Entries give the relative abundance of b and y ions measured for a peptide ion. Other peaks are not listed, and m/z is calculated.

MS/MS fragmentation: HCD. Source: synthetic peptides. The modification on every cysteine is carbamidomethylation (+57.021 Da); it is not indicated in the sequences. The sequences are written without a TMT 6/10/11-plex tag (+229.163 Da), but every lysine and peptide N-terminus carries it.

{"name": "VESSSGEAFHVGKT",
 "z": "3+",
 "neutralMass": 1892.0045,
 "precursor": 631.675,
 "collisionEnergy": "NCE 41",
 "data": [[120.066, 7, "y1"], [329.239, 3, "b1"], [385.740, 6, "y5++"], [458.281, 7, "b2"], [477.323, 7, "y2"], [534.345, 100, "y3"], [545.313, 33, "b3"], [631.341, 22, "y10++"], [632.345, 30, "b4"], [633.413, 67, "y4"], [719.377, 18, "b5"], [770.472, 15, "y5"], [776.399, 38, "b6"], [905.441, 73, "b7"], [917.541, 3, "y6"], [976.478, 55, "b8"], [1123.547, 13, "b9"]]}

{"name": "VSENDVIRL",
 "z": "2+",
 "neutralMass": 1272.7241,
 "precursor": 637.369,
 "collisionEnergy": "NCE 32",
 "data": [[288.203, 7, "y2"], [329.239, 35, "b1"], [401.287, 5, "y3"], [416.271, 7, "b2"], [500.355, 84, "y4"], [545.313, 15, "b3"], [571.822, 55, "b8++"], [659.356, 5, "b4"], [729.425, 13, "y6"], [774.383, 100, "b5"], [858.468, 4, "y7"], [873.452, 35, "b6"], [945.500, 29, "y8"], [986.536, 11, "b7"]]}

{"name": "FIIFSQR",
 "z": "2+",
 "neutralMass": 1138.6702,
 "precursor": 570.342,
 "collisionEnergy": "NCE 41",
 "data": [[175.119, 76, "y1"], [303.178, 10, "y2"], [377.239, 72, "b1"], [390.210, 10, "y3"], [490.323, 100, "b2"], [537.278, 15, "y4"], [603.407, 86, "b3"], [650.362, 21, "y5"], [750.475, 26, "b4"], [763.446, 24, "y6"], [837.507, 9, "b5"]]}

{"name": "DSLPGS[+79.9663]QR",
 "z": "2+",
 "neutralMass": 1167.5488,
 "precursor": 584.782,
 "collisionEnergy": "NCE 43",
 "data": [[175.119, 93, "y1"], [303.178, 21, "y2"], [345.197, 47, "b1"], [432.229, 88, "b2"], [545.313, 100, "b3"], [642.366, 8, "b4"], [699.387, 13, "b5"]]}

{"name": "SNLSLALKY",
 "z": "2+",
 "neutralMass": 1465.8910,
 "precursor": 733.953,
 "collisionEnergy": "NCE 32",
 "data": [[317.202, 17, "b1"], [431.245, 28, "b2"], [539.339, 41, "y2"], [544.329, 33, "b3"], [631.361, 42, "b4"], [643.416, 100, "b8++"], [652.423, 90, "y3"], [723.460, 51, "y4"], [744.445, 47, "b5"], [815.482, 66, "b6"], [836.544, 26, "y5"], [923.576, 50, "y6"], [928.567, 46, "b7"], [1036.660, 18, "y7"], [1150.703, 23, "y8"]]}

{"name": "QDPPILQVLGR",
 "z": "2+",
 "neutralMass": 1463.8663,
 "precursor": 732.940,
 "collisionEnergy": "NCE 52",
 "data": [[175.119, 28, "y1"], [232.140, 10, "y2"], [345.224, 8, "y3"], [358.229, 37, "b1"], [444.293, 5, "y4"], [473.256, 100, "b2"], [554.330, 1, "y10++"], [570.308, 26, "b3"], [572.352, 3, "y5"], [667.361, 3, "b4"], [685.436, 3, "y6"], [780.445, 9, "b5"], [893.529, 1, "b6"], [895.572, 3, "y8"], [992.625, 10, "y9"]]}

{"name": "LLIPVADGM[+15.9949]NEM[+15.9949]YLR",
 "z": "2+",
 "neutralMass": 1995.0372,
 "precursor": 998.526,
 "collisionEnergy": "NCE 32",
 "data": [[175.119, 8, "y1"], [288.203, 1, "y2"], [343.254, 50, "b1"], [451.266, 2, "y3"], [456.338, 90, "b2"], [569.422, 100, "b3"], [598.302, 3, "y4"], [666.475, 1, "b4"], [714.318, 1, "y12++"], [765.544, 5, "b5"], [836.581, 3, "b6"], [951.608, 11, "b7"], [1045.444, 4, "y8"], [1427.629, 8, "y12"]]}